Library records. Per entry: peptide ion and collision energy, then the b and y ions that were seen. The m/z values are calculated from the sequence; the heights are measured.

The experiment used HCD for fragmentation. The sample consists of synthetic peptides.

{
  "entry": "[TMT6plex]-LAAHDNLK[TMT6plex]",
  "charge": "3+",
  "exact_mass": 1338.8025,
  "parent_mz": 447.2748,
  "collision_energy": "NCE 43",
  "peak_list": [[311.697,7,"b4++"],[343.254,34,"b1"],[369.211,8,"b5++"],[376.276,80,"y1"],[414.291,100,"b2"],[485.328,100,"b3"],[489.360,24,"y2"],[603.403,16,"y3"],[622.387,3,"b4"],[718.430,7,"y4"]]
}

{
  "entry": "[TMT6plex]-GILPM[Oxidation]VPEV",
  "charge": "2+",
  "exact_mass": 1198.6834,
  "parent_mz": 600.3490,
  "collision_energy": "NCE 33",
  "peak_list": [[247.129,5,"y2"],[287.192,2,"b1"],[344.182,100,"y3"],[400.276,10,"b2"],[443.250,4,"y4"],[513.360,64,"b3"],[687.338,2,"y6"],[757.448,48,"b5"],[856.516,57,"b6"]]
}

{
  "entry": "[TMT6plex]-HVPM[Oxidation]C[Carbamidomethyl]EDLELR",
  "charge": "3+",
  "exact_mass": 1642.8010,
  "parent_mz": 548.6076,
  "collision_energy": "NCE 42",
  "peak_list": [[175.119,19,"y1"],[184.118,3,"b1++"],[233.652,4,"b2++"],[282.179,8,"b3++"],[288.203,32,"y2"],[355.696,5,"b4++"],[367.229,100,"b1"],[417.246,7,"y3"],[466.298,69,"b2"],[530.330,19,"y4"],[645.357,12,"y5"],[710.386,1,"b4"],[774.399,6,"y6"],[934.430,9,"y7"]]
}

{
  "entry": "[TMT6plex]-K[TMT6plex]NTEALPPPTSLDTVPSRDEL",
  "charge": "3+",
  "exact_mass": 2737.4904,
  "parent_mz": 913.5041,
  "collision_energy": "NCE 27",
  "peak_list": [[401.763,1,"b3++"],[466.284,9,"b4++"],[501.803,26,"b5++"],[558.345,100,"b6++"],[606.871,28,"b7++"],[655.398,2,"b8++"],[715.362,3,"y13++"],[716.357,9,"y6"],[763.888,18,"y14++"],[812.415,70,"y15++"],[815.426,1,"y7"],[868.957,1,"y16++"],[912.019,3,"b13++"],[916.473,7,"y8"],[931.561,2,"b4"],[1002.598,8,"b5"],[1031.500,2,"y9"],[1115.682,33,"b6"],[1231.616,1,"y11"],[1429.717,3,"y13"],[1526.770,4,"y14"],[1623.822,3,"y15"]]
}

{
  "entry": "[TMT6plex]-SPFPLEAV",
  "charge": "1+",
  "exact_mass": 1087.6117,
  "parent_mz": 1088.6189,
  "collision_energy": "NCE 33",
  "peak_list": [[118.086,1,"y1"],[317.202,54,"b1"],[318.166,4,"y3"],[414.255,4,"b2"],[431.250,1,"y4"],[528.303,45,"y5"],[561.323,100,"b3"],[658.376,5,"b4"],[675.371,5,"y6"],[771.460,23,"b5"],[772.424,20,"y7"],[900.503,45,"b6"],[971.540,17,"b7"]]
}

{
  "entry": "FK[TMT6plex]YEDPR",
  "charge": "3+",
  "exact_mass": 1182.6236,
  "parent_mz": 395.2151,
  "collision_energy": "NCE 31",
  "peak_list": [[175.119,13,"y1"],[272.172,100,"y2"],[387.199,2,"y3"],[505.334,25,"b2"],[516.241,4,"y4"],[518.785,1,"y6++"],[668.397,3,"b3"],[679.305,6,"y5"]]
}

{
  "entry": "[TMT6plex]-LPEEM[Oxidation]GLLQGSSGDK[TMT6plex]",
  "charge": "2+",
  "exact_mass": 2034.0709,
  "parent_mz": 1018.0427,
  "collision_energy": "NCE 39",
  "peak_list": [[343.254,93,"b1"],[376.276,100,"y1"],[440.307,4,"b2"],[491.303,8,"y2"],[548.324,21,"y3"],[569.350,19,"b3"],[635.356,22,"y4"],[698.392,19,"b4"],[722.388,18,"y5"],[779.410,42,"y6"],[902.449,3,"b6"],[907.468,21,"y7"],[1020.552,19,"y8"],[1133.636,4,"y9"],[1190.658,11,"y10"],[1256.676,1,"b9"]]
}